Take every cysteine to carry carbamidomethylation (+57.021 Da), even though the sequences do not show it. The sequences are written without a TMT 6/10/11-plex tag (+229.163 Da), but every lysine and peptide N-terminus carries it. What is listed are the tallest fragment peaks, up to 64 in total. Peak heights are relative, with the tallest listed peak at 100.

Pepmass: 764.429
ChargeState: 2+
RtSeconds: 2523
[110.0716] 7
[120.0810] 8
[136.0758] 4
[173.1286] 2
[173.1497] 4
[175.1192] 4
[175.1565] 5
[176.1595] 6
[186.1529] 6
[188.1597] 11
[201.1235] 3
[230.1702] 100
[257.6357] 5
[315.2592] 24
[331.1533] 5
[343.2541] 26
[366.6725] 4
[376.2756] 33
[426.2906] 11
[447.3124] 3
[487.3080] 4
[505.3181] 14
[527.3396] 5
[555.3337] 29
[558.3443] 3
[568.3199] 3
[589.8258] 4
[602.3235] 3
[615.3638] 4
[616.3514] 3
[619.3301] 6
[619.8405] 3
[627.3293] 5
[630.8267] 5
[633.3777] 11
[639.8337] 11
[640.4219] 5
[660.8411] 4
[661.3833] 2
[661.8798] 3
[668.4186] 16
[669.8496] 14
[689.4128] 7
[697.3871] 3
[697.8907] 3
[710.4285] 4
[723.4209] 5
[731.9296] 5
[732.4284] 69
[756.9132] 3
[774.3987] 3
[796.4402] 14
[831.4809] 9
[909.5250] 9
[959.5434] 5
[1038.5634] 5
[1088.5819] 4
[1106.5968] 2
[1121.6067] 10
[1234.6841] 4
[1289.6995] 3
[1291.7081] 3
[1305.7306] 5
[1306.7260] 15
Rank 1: LM[+15.9949]EIYQEK
Estimated probability: 99%
Modifications: oxidation on M2
Intensity explained: 66%
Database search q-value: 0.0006
Organism: Mus musculus
Marked peaks: imm Y 136.08; whole tag 230.17; a1+ 315.26; b1+ 343.25; y1+ 376.28; b2-CH4SO+ 426.29; y2-H2O+ 487.31; y2+ 505.32; b3-CH4SO+ 555.33; y3-H2O+ 615.36; y3-NH3+ 616.35; b3+ 619.33; y3+ 633.38; b4-CH4SO+ 668.42; prec-CH4SO++ 732.43; y4+ 796.44; b5-CH4SO+ 831.48; y5+ 909.53; b6-CH4SO+ 959.54; y6+ 1038.56; b7-CH4SO+ 1088.58; y7-CH4SO+ 1121.61

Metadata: The sample analysed here came from Mus musculus. Recorded for this sample: strain: C57BL/6 background; material: tibialis anterior muscle; health: mixed: healthy and Duchenne muscular dystrophy models; multiplexed genotypes: wild type, mdx, mdx52 (3 mice each); fraction: IEF fraction 53. The enzyme used for digestion was trypsin. The instrument in this experiment was Q Exactive; ions were fragmented by HCD.